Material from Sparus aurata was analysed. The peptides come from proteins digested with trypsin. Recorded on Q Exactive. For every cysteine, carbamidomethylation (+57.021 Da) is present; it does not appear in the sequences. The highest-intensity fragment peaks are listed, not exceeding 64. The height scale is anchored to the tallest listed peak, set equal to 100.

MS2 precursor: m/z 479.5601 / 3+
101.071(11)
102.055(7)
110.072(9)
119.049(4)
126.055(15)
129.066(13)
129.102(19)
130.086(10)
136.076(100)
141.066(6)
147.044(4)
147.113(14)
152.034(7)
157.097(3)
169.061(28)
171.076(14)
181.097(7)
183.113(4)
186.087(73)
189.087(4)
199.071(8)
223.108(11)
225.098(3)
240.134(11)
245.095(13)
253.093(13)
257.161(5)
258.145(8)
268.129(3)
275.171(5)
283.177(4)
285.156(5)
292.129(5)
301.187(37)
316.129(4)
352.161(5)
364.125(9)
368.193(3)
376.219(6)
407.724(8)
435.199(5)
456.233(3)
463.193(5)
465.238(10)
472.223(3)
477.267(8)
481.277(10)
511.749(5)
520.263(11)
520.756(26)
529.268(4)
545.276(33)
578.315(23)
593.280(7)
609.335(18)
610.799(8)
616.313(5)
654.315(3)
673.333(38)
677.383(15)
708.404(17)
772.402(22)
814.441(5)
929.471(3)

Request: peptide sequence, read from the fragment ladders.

The 3+ precursor ion, m/z 479.5601, has neutral mass 1435.658 Da.

Here is the y series, read from the C-terminus and starting from water plus a proton (19.018):
y1 147.113: +128.095 = K
y2 275.171: +128.058 = Q
y3 376.219: +101.048 = T
y4 477.267: +101.048 = T
y5 578.315: +101.048 = T
y6 677.383: +99.068 = V
y7 814.441: +137.058 = H
y8 929.471: +115.030 = D
Subtract the last y ion from the whole peptide (MH+): 507.19 = a stretch of undetermined residues

Combined: {507.19}DHVTTTQK. These steps give only the mass of each gap.

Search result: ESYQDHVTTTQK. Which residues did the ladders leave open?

ESYQ accounts for the 507.19 gap (calc. 507.197).
The peptide's calculated mass is 1435.658 Da.

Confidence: confident, 99%
Explained peaks: Y immonium 136.08, y9-NH3++ 520.76, y5 578.32, y1-H2O 129.10, y6 677.38, y1 147.11, y9-H2O++ 520.26, Q immonium 101.07, y8++ 465.24, y1-NH3 130.09, H immonium 110.07, y10++ 610.80, b2-H2O 199.07, y2-NH3 258.15, y4 477.27, y7++ 407.72, a1 102.06, y3 376.22, internal DHV 352.16, y7 814.44, y2-H2O 257.16, y2 275.17, y9++ 529.27, a2 189.09, y8-H2O++ 456.23, y11++ 654.32, y8 929.47
Further peaks fit a co-eluting peptide: GQVGAPM[Oxidation]PGK, 2+, precursor 479.24. Ions: b2 186.09, b3 285.16, y3 301.19, y5 545.28, y6 616.31, y7 673.33, y8 772.40